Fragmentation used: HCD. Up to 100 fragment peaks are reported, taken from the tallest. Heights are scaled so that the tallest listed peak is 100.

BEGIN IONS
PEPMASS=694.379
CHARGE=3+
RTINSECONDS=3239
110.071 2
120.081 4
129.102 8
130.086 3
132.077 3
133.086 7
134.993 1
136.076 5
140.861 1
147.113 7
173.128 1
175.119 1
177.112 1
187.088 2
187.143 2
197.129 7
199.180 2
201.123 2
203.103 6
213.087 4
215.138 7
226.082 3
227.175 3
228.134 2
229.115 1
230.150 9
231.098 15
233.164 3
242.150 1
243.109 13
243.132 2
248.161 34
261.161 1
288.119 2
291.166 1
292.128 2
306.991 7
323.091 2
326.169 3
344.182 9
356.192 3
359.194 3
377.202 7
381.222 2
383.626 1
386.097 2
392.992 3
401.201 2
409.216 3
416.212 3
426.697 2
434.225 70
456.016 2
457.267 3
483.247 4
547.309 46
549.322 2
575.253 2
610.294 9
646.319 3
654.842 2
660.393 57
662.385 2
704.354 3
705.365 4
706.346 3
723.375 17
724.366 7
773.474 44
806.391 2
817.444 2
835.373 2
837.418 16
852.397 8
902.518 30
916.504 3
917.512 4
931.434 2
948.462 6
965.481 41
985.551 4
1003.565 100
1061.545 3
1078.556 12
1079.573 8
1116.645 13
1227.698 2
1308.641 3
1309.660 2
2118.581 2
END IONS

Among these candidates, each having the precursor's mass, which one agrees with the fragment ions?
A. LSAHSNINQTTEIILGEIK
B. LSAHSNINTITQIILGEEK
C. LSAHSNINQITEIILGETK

Candidate C: LSAHSNINQITEIILGETK.

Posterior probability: 99%
Annotated peaks: 110.071 is Imm-H; 129.102 is y1-H2O; 130.086 is y1-NH3; 147.113 is y1; 173.128 is a2; 187.143 is int. IT-CO; 197.129 is int. IT-H2O; 199.180 is int. II-CO; 201.123 is b2; 203.103 is int. TE-CO; 213.087 is int. TE-H2O; 215.138 is int. IT; 227.175 is int. II; 228.134 is int. NI; 230.150 is y2-H2O; 231.098 is int. TE; 242.150 is int. QI; 243.109 is int. NQ; 243.132 is int. EI; 248.161 is y2; 288.119 is int. GET; 326.169 is int. ITE-H2O; 344.182 is int. ITE; 356.192 is int. INQ; 359.194 is y3-H2O; 377.202 is y3; 381.222 is a4; 401.201 is int. LGET; 409.216 is b4; 416.212 is y4-H2O; 434.225 is y4; 457.267 is int. ITEI; 483.247 is b9 2+; 547.309 is y5; 610.294 is b6; 646.319 is b12-NH3 2+; 660.393 is y6; 705.365 is b7-H2O; 706.346 is b7-NH3; 723.375 is b7; 773.474 is y7; 837.418 is b8; 902.518 is y8; 948.462 is b9-NH3; 965.481 is b9; 985.551 is y9-H2O; 1003.565 is y9; 1061.545 is b10-NH3; 1078.556 is b10; 1116.645 is y10; 1308.641 is b12